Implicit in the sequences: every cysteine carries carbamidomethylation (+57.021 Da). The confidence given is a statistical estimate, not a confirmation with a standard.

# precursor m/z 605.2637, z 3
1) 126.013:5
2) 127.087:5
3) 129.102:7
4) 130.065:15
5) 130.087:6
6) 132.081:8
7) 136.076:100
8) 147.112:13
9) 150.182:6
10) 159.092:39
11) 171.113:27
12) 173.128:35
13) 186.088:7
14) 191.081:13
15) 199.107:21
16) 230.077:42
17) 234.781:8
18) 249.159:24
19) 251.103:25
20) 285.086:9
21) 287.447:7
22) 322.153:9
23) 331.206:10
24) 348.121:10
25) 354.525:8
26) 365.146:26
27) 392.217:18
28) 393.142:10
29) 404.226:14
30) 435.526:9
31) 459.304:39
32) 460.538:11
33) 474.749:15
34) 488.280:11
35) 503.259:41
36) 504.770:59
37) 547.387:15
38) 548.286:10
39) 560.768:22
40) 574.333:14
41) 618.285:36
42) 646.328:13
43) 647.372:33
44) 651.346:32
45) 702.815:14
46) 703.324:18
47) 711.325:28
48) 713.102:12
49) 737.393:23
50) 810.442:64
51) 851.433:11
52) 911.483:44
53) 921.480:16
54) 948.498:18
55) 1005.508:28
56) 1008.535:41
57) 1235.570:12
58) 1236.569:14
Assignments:
mz,ion
147.112,y1
459.304,y4
574.333,y5
737.393,y6
851.433,y7
948.498,y8
474.749,y8(2+)
1005.508,y9
503.259,y9(2+)
560.768,y10(2+)
1235.570,y11
618.285,y11(2+)
711.325,y12(2+)
230.077,b3
393.142,b4
129.102,y1-18
130.087,y1-17
702.815,y12-17(2+)
365.146,a4
136.076,imm Y
159.092,imm W
1236.569,y11 isotope
Candidate: GGDYWDDGPNYDGVRK - very high
Monoisotopic mass: 1812.7703 Da | Cleavages seen: 11 of 15 | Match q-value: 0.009 | Cleavage: one end was not made by the enzyme | Residues whose order the peaks leave open: G1-D3, G13-R15

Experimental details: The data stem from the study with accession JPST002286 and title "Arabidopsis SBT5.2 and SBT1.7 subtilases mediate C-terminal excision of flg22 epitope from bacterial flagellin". Apoplastic fluid or o-chlorophenol-extracted culture medium proteins (or gel pieces) reduced with TCEP, alkylated, Lys-C/trypsin digested, C18 desalted; flagellin digests extracted without trypsin. Nano-LC C18, Q Exactive DDA, HCD top10. Experimental condition: organism: Arabidopsis thaliana; strain: Columbia; material: native 2D gel piece of submerged culture medium; genotype: wild type; medium: B5 liquid medium with 1% sucrose; extract: in-gel Lys-C/trypsin digest. Peptides were produced with trypsin as the protease. MS2 spectra: HCD, acquired on Q Exactive.